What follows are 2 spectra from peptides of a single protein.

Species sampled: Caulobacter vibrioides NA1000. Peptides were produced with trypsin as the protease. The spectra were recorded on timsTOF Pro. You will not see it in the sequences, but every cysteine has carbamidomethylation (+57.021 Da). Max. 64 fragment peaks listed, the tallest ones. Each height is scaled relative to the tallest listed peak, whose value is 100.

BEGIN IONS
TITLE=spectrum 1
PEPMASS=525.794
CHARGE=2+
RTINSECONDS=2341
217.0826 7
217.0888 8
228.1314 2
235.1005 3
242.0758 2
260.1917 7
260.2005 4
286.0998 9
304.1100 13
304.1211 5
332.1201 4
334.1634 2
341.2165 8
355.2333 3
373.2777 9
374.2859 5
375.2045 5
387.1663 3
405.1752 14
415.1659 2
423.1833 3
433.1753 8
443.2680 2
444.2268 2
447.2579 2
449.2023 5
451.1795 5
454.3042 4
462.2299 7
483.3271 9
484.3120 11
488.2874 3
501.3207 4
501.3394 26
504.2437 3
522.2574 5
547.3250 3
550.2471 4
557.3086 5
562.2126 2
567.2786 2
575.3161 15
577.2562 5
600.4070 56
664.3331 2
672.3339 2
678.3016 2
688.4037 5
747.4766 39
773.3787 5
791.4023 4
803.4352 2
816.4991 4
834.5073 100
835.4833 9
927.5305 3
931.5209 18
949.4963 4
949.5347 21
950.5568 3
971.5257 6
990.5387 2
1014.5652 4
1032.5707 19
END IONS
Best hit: TDSFVQILK
Posterior probability: 99%
Assignments:
| m/z | ion |
|---|---|
| 217.0826 | b2 |
| 260.2005 | y2 |
| 286.0998 | b3-18 |
| 304.1100 | b3 |
| 341.2165 | int VQI |
| 355.2333 | int QIL |
| 373.2777 | y3 |
| 375.2045 | int FVQ |
| 433.1753 | b4-18 |
| 449.2023 | int DSFV |
| 451.1795 | b4 |
| 454.3042 | int VQIL |
| 483.3271 | y4-18 |
| 484.3120 | y4-17 |
| 488.2874 | int FVQI |
| 501.3394 | y4 |
| 522.2574 | a5 |
| 550.2471 | b5 |
| 600.4070 | y5 |
| 678.3016 | b6 |
| 747.4766 | y6 |
| 773.3787 | b7-18 |
| 791.4023 | b7 |
| 816.4991 | y7-18 |
| 834.5073 | y7 |
| 931.5209 | y8-18 |
| 949.5347 | y8 |

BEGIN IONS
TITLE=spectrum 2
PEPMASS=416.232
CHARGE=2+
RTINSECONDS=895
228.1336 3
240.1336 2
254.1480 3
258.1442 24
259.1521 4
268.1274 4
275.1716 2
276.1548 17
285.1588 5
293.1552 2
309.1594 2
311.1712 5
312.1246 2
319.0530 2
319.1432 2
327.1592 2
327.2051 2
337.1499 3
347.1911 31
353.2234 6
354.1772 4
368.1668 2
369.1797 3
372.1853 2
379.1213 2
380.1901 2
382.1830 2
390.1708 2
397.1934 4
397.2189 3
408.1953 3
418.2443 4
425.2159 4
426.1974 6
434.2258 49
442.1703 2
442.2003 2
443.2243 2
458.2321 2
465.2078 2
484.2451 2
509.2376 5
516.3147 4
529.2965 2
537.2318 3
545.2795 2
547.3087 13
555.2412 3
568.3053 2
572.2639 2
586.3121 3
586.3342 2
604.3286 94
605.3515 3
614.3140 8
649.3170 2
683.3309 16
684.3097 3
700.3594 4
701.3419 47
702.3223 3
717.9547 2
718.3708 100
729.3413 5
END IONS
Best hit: LNGLSAEK
Posterior probability: 99%
Assignments:
| m/z | ion |
|---|---|
| 228.1336 | b2 |
| 258.1442 | y2-18 |
| 268.1274 | b3-17 |
| 276.1548 | y2 |
| 285.1588 | b3 |
| 347.1911 | y3 |
| 372.1853 | int NGLS |
| 434.2258 | y4 |
| 529.2965 | y5-18 |
| 547.3087 | y5 |
| 586.3121 | y6-18 |
| 604.3286 | y6 |
| 700.3594 | y7-18 |
| 701.3419 | y7-17 |
| 718.3708 | y7 |

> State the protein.
SapC surface layer protein (CCNA_00215, A0A0H3C4Q7).

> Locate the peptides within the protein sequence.
TDSFVQILK (167-175), LNGLSAEK (214-221).

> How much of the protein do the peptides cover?
They cover 17 of 262 residues (6%).